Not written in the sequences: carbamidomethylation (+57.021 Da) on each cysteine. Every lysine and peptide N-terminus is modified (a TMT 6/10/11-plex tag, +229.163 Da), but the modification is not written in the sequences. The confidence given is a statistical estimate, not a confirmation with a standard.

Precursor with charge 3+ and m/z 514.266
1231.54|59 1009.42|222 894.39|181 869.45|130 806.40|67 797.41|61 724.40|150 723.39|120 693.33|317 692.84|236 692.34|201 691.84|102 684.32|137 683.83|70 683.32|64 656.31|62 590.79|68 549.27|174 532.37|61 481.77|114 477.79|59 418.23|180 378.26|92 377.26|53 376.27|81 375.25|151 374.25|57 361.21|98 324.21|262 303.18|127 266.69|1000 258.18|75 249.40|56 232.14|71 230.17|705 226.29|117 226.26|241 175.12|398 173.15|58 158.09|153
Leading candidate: MGMTEDDKR
Reliability: confident, 99%
PTMs: only the fixed ones; Molecular formula: C57[13C]8H111N15[15N]2O21S2; Cleavages seen: 6 of 8; Protein's organism: Homo sapiens; Order taken from the database: T4-D6
Labelled peaks: 175.12 is y1, 532.37 is y2, 266.69 is y2^2, 324.21 is y3^2, 590.79 is y8^2, 361.21 is b1, 418.23 is b2, 549.27 is b3, 894.39 is b6, 1009.42 is b7, 683.83 is b8^2, 158.09 is y1-NH3, 258.18 is y2-NH3^2, 230.17 is whole tag

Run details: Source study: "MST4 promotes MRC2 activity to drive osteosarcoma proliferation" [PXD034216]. The sample was taken from Homo sapiens. Conditions of this sample: strain: SaOS-2; material: osteosarcoma cells; tmt mix: MST4 overexpression and empty vector control, three replicates each. Proteolysis: trypsin. Spectra were acquired by HCD fragmentation; the instrument was Orbitrap Fusion.